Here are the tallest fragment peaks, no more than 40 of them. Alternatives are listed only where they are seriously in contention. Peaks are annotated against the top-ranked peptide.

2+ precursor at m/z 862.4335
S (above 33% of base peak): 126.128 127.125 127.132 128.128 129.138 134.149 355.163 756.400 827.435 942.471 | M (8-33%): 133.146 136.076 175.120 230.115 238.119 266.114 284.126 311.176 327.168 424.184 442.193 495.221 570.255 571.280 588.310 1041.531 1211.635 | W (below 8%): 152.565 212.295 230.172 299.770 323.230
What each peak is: 175.120 [y1], 588.310 [y6], 756.400 [y8], 827.435 [y9], 942.471 [y10], 1041.531 [y11], 1211.635 [y13], 284.126 [b3], 355.163 [b4], 442.193 [b5], 570.255 [b7], 571.280 [y6-NH3], 266.114 [b3-H2O], 424.184 [b5-H2O], 495.221 [b6-H2O], 327.168 [a4], 230.115 [internal AAS]
Proposed peptide: Q[-17.0265]TAASAGLVDAPAPSAASR
Confidence: 0.60
Other candidates: something unlisted (0.40)

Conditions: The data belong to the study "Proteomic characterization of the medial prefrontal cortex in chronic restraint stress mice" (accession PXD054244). This one is from Mus musculus. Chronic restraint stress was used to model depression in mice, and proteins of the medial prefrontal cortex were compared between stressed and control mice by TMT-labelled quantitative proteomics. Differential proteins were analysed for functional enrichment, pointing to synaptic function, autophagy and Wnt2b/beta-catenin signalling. Conditions of this sample: material: medial prefrontal cortex. The proteins were cleaved with trypsin. MS/MS acquired on Orbitrap Fusion Lumos.